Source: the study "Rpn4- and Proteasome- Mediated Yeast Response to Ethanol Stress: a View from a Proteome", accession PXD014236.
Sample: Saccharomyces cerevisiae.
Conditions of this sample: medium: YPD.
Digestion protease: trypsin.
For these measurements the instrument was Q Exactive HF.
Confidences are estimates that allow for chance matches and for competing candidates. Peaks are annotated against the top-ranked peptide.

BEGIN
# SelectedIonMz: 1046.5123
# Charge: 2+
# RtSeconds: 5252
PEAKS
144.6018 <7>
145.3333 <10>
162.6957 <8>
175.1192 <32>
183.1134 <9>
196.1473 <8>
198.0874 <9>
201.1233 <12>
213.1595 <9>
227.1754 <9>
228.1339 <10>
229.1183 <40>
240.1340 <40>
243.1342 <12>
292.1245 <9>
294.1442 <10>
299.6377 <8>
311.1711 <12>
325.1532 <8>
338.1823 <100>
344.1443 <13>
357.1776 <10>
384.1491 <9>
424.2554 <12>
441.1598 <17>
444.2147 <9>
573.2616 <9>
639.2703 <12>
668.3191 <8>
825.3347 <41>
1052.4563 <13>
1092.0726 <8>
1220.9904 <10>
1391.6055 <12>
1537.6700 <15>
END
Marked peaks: 175.1192: y1 +R; 338.1823: y2 +Y; 639.2703: y5 +GED; 825.3347: y7 +GE; 1052.4563: y9 +NI; 1537.6700: y13; 1391.6055: y12-NH3; 240.1340: b3-H2O; 424.2554: b5-H2O; 183.1134: internal TV-H2O; 201.1233: internal TV; 213.1595: internal VI; 228.1339: internal NL; 243.1342: internal LE; 357.1776: internal LEN
Proposed sequence: GTVIALENLENIGEGEDYR (confidence 0.90)
Mods: none | Chemical formula: C89H142N24O34 | Calculated mass: 2091.0120 Da | Precursor mass error: -0.9 ppm | Intensity explained: 61% | Cleavages seen: 6 of 18 | Order not fixed by the main ion series: G1-L6, E7-E10, N11-I12, G13-E14, G15-D17